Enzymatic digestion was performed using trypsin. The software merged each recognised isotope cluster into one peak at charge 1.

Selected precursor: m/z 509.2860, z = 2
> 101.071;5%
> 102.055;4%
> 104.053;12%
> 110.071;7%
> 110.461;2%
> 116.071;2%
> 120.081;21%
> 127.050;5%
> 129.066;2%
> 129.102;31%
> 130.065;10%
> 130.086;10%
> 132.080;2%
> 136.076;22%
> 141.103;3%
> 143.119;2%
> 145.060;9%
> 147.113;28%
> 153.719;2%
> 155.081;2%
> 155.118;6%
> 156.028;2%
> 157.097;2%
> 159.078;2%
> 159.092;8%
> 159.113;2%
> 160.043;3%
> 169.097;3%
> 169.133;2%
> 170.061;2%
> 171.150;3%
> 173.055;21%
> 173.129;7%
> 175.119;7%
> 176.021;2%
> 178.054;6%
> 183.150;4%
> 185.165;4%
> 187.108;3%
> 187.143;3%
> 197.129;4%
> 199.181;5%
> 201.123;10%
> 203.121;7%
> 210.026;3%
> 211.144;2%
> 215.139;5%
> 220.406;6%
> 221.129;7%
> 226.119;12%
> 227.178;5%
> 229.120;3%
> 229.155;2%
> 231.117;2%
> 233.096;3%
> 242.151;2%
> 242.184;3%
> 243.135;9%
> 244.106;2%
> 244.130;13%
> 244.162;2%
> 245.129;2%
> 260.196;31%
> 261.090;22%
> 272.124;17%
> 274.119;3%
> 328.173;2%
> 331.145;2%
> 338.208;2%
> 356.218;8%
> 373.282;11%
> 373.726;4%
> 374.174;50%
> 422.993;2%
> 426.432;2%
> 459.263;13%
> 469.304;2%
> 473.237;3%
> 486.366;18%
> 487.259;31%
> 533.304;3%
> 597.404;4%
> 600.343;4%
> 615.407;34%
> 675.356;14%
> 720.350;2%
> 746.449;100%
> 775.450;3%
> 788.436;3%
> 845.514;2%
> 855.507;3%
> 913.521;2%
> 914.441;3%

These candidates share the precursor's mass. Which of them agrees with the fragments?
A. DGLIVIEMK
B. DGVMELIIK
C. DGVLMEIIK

Option: B; peptide: DGVMELIIK.

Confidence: confident
Assignments: 147.113 is y1, 260.196 is y2, 373.282 is y3, 486.366 is y4, 615.407 is y5, 746.449 is y6, 373.726 is y6^2, 845.514 is y7, 173.055 is b2, 272.124 is b3, 129.102 is y1-H2O, 130.086 is y1-NH3, 242.184 is y2-H2O, 597.404 is y5-H2O, 145.060 is a2, 244.130 is a3, 157.097 is int(GV), 203.121 is int(VM-CO), 215.139 is int(EL-CO), 231.117 is int(VM), 233.096 is int(ME-CO), 243.135 is int(EL), 261.090 is int(ME), 338.208 is int(ELI-H2O), 356.218 is int(ELI), 374.174 is int(MEL), 469.304 is int(ELII), 487.259 is int(MELI), 102.055 is immonium E, 104.053 is immonium M